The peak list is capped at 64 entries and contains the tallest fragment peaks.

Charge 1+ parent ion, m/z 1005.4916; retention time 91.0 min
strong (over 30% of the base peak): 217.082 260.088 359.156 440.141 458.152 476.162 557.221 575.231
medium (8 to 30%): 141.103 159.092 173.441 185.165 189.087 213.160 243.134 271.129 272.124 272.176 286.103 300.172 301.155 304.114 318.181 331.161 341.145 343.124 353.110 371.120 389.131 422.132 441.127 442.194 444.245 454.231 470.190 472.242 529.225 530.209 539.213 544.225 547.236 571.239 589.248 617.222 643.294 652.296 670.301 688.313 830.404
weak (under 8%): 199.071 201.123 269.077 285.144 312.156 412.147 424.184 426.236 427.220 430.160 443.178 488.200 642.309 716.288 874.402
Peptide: SESGDVLWI
Est. probability: 99%
Calculated monoisotopic mass: 1004.4815 Da | Precursor error: +2.8 ppm | Share of listed intensity explained: 51% | Bonds covered: 6 of 8 | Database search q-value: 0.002 | Order not fixed by the main ion series: S1-E2, G4-D5
Annotation: 159.092: imm W, 189.087: a2, 217.082: b2, 260.088: internal SGD, 272.124: internal GDV, 300.172: y2-H2O, 304.114: b3, 318.181: y2, 343.124: b4-H2O, 359.156: internal SGDV, 389.131: internal ESGD, 458.152: b5-H2O, 476.162: b5, 547.236: a6, 557.221: b6-H2O, 575.231: b6, 670.301: b7-H2O, 688.313: b7, 874.402: b8

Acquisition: Organism of origin: Homo sapiens. No protease was added before measurement. Instrument | Orbitrap Fusion.